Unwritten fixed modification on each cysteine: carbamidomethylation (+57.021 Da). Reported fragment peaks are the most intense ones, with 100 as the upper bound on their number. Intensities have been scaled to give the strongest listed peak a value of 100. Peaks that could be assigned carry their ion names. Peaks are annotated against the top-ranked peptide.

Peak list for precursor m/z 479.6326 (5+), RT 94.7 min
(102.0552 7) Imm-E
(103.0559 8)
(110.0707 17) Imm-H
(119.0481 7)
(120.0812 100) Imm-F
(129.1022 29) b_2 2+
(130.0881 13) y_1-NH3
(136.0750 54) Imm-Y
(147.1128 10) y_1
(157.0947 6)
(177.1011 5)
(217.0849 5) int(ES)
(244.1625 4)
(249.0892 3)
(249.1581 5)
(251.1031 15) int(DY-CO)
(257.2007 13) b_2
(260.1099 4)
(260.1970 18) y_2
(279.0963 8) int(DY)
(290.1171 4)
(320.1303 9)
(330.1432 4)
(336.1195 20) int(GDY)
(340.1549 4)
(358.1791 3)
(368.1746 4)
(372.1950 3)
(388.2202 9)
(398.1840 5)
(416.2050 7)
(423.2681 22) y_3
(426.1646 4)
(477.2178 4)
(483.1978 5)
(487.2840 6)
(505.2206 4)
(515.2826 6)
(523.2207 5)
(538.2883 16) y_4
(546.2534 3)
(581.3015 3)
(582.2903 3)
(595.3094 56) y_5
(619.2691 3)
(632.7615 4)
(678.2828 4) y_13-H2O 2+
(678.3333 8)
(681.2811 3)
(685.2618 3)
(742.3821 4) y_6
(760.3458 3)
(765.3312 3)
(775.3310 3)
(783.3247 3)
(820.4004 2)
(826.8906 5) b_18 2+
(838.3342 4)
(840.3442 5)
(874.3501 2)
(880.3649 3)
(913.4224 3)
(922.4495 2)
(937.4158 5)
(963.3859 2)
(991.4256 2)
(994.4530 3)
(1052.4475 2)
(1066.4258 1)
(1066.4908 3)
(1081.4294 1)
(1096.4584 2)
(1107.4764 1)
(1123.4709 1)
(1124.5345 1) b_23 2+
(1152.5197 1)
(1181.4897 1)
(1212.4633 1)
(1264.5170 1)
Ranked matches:
1. KKPSGGSHGGKDESEGGGFGDYLK (0.90)
Modified residues: none
Share of listed intensity explained: 65%
Backbone bonds with an ion: 7 of 23

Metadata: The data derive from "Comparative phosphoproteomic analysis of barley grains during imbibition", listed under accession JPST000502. Sample details: organism: Hordeum vulgare; strain: Golden Promise; material: embryo; extract: phosphopeptide enrichment (HAMMOC, titania). Enzymatic digestion was performed using trypsin. The experiment used TripleTOF 5600 as its mass spectrometer.